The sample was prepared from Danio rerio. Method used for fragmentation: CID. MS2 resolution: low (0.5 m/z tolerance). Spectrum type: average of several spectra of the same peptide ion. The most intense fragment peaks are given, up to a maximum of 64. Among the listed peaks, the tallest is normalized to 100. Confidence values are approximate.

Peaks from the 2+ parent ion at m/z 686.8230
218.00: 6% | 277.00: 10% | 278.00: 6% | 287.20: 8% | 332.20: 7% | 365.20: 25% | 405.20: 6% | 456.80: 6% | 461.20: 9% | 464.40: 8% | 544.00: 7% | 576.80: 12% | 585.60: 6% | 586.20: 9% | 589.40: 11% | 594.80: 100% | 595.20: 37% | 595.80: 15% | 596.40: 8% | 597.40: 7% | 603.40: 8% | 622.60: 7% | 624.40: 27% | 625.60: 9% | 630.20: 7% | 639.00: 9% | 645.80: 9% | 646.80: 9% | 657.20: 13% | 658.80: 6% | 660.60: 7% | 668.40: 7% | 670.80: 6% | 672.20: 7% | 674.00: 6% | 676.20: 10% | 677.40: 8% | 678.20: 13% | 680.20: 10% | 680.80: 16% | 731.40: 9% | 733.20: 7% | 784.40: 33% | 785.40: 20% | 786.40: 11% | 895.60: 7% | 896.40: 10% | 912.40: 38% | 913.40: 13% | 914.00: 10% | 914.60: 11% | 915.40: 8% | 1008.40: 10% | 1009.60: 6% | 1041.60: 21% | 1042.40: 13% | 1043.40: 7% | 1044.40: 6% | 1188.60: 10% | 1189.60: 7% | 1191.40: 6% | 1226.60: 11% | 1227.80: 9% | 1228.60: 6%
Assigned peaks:
y3+ +FAK	365.20
y4+ +V	464.40
y5+ +C(+57.02)	624.40
y6+ +C(+57.02)	784.40
y7+ +Q	912.40
y7++	456.80
y8+ +E	1041.60
y9+ +F	1188.60
y9++	594.80
b3+ +LAF	332.20
b4+ +E	461.20
b5+ +Q	589.40
b8+ +C(+57.02)C(+57.02)V	1008.40
b10+ +FA	1226.60
b6-H2O+	731.40
precursor-H2O++	678.20
y5+ iso1	625.60
y6+ iso1	785.40
y7+ iso1	913.40
b8+ iso1	1009.60
y8+ iso1	1042.40
y9+ iso1	1189.60
Peptide: LAFEQC(+57.02)C(+57.02)VFAK (99%)
Theoretical neutral mass: 1371.6315 Da
Share of listed intensity explained: 52%